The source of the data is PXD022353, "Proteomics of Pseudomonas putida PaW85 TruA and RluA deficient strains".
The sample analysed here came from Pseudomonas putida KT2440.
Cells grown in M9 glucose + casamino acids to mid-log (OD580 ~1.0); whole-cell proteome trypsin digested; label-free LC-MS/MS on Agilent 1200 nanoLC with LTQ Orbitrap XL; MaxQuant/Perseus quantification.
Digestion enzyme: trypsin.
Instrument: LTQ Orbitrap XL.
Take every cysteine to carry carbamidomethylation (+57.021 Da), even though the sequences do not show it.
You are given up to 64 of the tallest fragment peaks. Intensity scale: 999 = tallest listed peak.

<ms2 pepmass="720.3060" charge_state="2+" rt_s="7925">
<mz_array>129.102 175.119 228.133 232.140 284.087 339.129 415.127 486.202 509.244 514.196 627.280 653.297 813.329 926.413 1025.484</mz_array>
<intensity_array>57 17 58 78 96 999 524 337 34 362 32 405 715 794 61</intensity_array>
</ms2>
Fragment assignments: 175.119: y1; 232.140: y2; 509.244: y4; 653.297: y6; 813.329: y7; 926.413: y8; 1025.484: y9; 284.087: b3; 415.127: b4; 514.196: b5; 627.280: b6; 486.202: a5
Likeliest peptide: (pyro)-QGDMVLCGSNYGR, secure, 99%
PTMs: cyclisation to pyroglutamate on the N-terminus | Elemental formula: C58H90N18O21S2 | Theoretical neutral mass: 1438.5969 Da | Mass error: +0.4 ppm | Intensity explained: 76% | Bonds covered: 8 of 12